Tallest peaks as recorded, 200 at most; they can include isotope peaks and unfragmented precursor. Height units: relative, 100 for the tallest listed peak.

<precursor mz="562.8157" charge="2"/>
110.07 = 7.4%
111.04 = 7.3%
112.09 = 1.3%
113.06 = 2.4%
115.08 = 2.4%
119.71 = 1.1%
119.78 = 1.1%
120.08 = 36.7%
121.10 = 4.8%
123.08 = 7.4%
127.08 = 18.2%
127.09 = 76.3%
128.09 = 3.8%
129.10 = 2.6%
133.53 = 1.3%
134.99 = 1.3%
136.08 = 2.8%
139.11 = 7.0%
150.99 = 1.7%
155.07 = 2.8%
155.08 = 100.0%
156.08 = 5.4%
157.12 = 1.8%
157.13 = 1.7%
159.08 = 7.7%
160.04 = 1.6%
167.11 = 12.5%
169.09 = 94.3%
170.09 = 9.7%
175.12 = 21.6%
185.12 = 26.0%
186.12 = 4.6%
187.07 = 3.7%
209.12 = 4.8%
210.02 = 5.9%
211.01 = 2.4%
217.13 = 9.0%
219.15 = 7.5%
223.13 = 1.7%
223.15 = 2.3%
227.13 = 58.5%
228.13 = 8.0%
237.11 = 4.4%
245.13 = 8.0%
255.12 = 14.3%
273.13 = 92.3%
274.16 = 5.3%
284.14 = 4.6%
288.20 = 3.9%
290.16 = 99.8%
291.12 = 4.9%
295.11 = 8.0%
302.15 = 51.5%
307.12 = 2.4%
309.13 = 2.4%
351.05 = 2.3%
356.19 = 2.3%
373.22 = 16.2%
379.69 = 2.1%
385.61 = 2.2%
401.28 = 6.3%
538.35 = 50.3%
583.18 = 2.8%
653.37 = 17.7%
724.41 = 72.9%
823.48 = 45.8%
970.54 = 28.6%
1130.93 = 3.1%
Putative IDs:
1. GPFVADHLLR, probability 99%
Calculated monoisotopic mass: 1123.6138 Da; Precursor error: +2.7 ppm; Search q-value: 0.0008; From protein: Small ribosomal subunit protein uS19 (rpsS, Q31L11); Observed mass: 1123.617 Da; Stretches of unproven order: G1-P2
Labelled peaks: {"110.07": "imm. H", "112.09": "imm. R-NH3", "120.08": "imm. F", "127.09": "a2", "128.09": "a2 isotope", "155.08": "b2", "156.08": "b2 isotope", "159.08": "int AD-CO", "175.12": "y1", "187.07": "int AD", "217.13": "int PF-CO", "245.13": "int PF", "274.16": "a3", "284.14": "b3-H2O", "288.20": "y2", "302.15": "b3", "401.28": "y3", "538.35": "y4", "653.37": "y5", "724.41": "y6", "823.48": "y7", "970.54": "y8"}

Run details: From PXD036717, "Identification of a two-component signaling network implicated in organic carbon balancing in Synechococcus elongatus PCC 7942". The analysed material came from Synechococcus elongatus PCC 7942 = FACHB-805. The study looks for two-component signaling proteins in Synechococcus elongatus PCC 7942 that may sense sugar or energy status, using a strain engineered to export sucrose (CscB-SPS). Proximity labeling with APEX2 fused to RpaA, CikB, ManS or NblS mapped the protein interactors of each factor against the parent strain without the fusion. The runs here are combined search outputs for each bait-versus-control comparison. Sample details: strain: PCC 7942; material: cells; genotype: sucrose export strain (CscB-SPS); extract: streptavidin-enriched biotinylated proteins; comparison: ManS-APEX2 bait versus parent strain without fusion. The peptides come from proteins digested with trypsin. For these measurements the instrument was Q Exactive. Fragment m/z values are singly charged equivalents where a charge could be assigned, and as recorded otherwise.